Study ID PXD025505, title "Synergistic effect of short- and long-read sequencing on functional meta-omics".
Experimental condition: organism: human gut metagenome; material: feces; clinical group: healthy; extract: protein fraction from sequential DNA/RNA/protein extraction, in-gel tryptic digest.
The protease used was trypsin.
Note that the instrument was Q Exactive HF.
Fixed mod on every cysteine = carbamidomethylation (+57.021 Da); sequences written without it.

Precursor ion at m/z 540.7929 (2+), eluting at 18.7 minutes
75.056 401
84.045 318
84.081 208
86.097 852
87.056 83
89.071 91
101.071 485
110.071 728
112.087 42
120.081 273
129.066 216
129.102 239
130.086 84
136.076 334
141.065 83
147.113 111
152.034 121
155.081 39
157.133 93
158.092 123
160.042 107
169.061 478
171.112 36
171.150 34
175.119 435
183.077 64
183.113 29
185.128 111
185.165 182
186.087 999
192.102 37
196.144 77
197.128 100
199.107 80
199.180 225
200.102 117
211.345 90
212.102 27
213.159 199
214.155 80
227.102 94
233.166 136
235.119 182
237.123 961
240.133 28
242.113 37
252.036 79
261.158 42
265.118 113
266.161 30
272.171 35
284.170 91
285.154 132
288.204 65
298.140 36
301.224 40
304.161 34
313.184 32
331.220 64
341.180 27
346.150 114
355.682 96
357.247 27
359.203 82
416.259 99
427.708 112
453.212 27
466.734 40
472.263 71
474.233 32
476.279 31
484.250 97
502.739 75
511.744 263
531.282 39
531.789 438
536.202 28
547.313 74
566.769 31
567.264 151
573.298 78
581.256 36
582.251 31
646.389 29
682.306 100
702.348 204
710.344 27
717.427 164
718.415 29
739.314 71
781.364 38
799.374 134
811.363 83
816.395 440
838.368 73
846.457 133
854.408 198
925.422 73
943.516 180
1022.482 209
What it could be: {"HPEAVATISR": "99%"}
Modified residues: none | Calculated mass: 1079.5724 Da | Explained intensity: 26% | Backbone bonds with an ion: 7 of 9 | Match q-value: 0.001 | Precursor neutral mass: 1079.571 Da
Assignments: {"86.097": "imm(L/I)", "110.071": "imm(H)", "531.789": "p-H2O 2+", "175.119": "y1", "84.045": "imm(E-H2O)", "235.119": "b2", "943.516": "y9", "717.427": "y7", "846.457": "y8", "158.092": "y1-NH3", "346.150": "b3-H2O", "547.313": "y5", "472.263": "y9 2+", "112.087": "imm(R-NH3)", "298.140": "int PEA", "476.279": "y4", "646.389": "y6"}